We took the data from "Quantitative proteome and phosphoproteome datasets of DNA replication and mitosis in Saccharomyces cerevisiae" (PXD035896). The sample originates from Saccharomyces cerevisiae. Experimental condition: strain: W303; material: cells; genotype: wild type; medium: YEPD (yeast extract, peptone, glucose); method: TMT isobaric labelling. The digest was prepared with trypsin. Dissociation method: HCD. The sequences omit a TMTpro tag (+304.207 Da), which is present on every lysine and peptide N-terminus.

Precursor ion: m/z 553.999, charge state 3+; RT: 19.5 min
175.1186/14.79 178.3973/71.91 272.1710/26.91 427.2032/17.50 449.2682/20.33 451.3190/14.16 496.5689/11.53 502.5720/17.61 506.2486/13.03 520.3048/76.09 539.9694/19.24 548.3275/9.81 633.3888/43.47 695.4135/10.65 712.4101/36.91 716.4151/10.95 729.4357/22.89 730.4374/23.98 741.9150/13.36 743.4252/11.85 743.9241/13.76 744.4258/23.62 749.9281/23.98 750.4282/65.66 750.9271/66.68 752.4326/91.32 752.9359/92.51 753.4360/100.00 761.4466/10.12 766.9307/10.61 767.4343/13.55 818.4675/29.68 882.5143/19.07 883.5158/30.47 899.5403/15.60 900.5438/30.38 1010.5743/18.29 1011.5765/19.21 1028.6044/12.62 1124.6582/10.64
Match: GSALQGISTLRPR
Certainty: near certain, 99%
Other possibilities: none
Elemental formula: C65[13C]7H127N21[15N]2O21
Share of listed intensity explained: 33%
Measured neutral mass: 1658.975 Da
Specificity: one end was not made by the enzyme
Order taken from the database: G1-S2, S8-R11
Interpreted peaks: 175.1186 y1 | 272.1710 y2 | 449.2682 b2 | 520.3048 b3 | 548.3275 precursor-NH3³⁺ | 633.3888 b4 | 712.4101 y6-NH3 | 729.4357 y6 | 744.4258 b5-NH3 | 761.4466 b5 | 818.4675 b6 | 882.5143 y8-NH3 | 899.5403 y8 | 1010.5743 y9-NH3 | 1011.5765 y9-NH3+i